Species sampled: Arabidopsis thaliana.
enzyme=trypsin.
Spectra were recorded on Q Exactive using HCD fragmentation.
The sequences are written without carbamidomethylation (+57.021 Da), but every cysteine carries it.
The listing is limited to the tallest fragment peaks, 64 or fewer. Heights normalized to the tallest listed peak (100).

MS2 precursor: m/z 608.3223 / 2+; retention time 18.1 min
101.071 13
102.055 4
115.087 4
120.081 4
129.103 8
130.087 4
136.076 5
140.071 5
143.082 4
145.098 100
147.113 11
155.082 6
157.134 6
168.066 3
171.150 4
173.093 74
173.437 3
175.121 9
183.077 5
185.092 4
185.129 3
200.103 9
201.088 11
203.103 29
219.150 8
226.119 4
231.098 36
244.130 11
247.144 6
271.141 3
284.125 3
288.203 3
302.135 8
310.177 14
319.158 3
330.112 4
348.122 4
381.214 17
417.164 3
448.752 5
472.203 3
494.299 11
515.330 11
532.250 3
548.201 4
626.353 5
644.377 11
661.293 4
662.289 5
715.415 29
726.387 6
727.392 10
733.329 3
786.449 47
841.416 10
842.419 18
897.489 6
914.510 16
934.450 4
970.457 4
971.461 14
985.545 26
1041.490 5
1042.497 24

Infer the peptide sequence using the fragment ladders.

The 2+ precursor ion, m/z 608.3223, has neutral mass 1214.630 Da.

y ions in order from the C-terminus, measured from water plus a proton (19.018):
y1 175.121: +156.103 = R
y2 288.203: +113.082 = L/I
y4 515.330: +227.127 = possibly A + R, or L/I + N, or Q + V
y5 644.377: +129.047 = E
y6 715.415: +71.038 = A
y7 786.449: +71.034 = A
y8 914.510: +128.061 = Q
y9 985.545: +71.035 = A
Step from the last y ion to MH+: 230.09 = possibly E + T, or M + V

b ladder from the N-terminus, baseline proton = 1.007:
b2 231.098: +230.091 = possibly E + T, or M + V
b3 302.135: +71.037 = A

Combined: [230.091 Da]AQAAE[227.127 Da]LR. These steps give only the mass of each gap. Each L may be isoleucine.

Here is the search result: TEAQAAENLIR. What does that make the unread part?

- TE: calculated 230.090, observed 230.091
- NL: calculated 227.127, observed 227.127
Peptide mass: 1214.626 Da (calculated).

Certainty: 99%
Peak assignments:
- y7, 786.45
- b2, 231.10
- a2, 203.10
- y6, 715.42
- y9, 985.55
- y8, 914.51
- immonium Q, 101.07
- y4, 515.33
- y5, 644.38
- y1, 175.12
- b3, 302.14
- y8-NH3, 897.49
- y8-H2O++, 448.75
- immonium E, 102.06
- b3-H2O, 284.13
- y2, 288.20
- int. AQA, 271.14
Probably mixed in: TAAEDTMLAYK, charge 2, m/z 607.29; its peaks: y1 147.11, b2 173.09, b3 244.13, y2 310.18, y3 381.21, y4 494.30, y6 726.39, y7 841.42, y8 970.46, y9 1041.49